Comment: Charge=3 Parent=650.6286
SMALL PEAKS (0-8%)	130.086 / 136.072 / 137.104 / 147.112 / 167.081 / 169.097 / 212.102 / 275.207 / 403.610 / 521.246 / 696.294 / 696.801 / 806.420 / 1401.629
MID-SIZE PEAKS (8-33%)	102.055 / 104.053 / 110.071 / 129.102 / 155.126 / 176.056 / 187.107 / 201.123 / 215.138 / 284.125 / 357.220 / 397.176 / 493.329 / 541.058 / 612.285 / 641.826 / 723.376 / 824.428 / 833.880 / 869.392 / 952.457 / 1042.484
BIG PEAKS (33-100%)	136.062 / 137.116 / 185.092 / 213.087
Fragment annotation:
y1: 155.126
y3: 357.220
y4: 493.329
y6: 723.376
y7: 824.428
y9: 1042.484
y12: 1401.629
y15²⁺: 833.880
y16²⁺: 869.392
y17³⁺: 612.285
b2: 213.087
b3: 284.125
y1-H2O: 137.116
y7-H2O: 806.420
a2: 185.092
internal-PA: 169.097
imm(E): 102.055
imm(M): 104.053
imm(H): 110.071
Sequence: DPAAGHTEESMTDDK[Label:13C(6)15N(2)]TTK[Label:13C(6)15N(2)] [high]
Formula: C65[13C]12H124N18[15N]4O34S; Monoisotopic mass: 1948.8655 Da; Precursor error: -0.8 ppm; Bond coverage: 10 of 17; Protein's organism: Homo sapiens

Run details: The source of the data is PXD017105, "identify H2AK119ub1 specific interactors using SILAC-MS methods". In terms of species, the sample is from Homo sapiens. Recorded for this sample: strain: HEK293T; material: nuclear extract pull-down; extract: mononucleosome pull-down, in-gel digest; bait: H2AK119ub1 mononucleosome and unmodified H2A mononucleosome mixed. Proteolysis: trypsin. Recorded with HCD fragmentation (instrument: Q Exactive).